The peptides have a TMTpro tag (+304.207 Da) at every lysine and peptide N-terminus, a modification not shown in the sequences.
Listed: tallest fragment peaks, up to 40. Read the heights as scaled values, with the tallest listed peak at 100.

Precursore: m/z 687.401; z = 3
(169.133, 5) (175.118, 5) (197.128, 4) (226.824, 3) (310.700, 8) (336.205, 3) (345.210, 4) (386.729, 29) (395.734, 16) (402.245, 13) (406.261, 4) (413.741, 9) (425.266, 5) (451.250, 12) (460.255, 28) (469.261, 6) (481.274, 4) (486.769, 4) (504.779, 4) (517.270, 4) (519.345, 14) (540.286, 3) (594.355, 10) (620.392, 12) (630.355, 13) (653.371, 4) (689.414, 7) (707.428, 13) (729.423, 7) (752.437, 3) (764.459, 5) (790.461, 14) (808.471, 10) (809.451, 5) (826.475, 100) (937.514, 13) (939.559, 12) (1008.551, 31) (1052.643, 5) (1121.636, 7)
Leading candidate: TITSTEALLPVLDQVR
Assignment confidence: 0.99
PTMs: only the fixed ones
Calculated mass: 2059.1850 Da
Backbone bonds with an ion: 14 of 15
Order taken from the database: Q14-V15
Peak annotations:
| m/z | ion |
|---|---|
| 169.133 | int(PV-CO) |
| 175.118 | y1 |
| 197.128 | int(PV) |
| 402.245 | y3 |
| 406.261 | b1 |
| 413.741 | y7(2+) |
| 517.270 | y4 |
| 519.345 | b2 |
| 620.392 | b3 |
| 630.355 | y5 |
| 689.414 | b4-H2O |
| 707.428 | b4 |
| 729.423 | y6 |
| 790.461 | b5-H2O |
| 808.471 | b5 |
| 809.451 | y7-NH3 |
| 826.475 | y7 |
| 937.514 | b6 |
| 939.559 | y8 |
| 1008.551 | b7 |
| 1052.643 | y9 |
| 1121.636 | b8 |

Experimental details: The enzyme used for digestion was trypsin. Run on Orbitrap Fusion Lumos.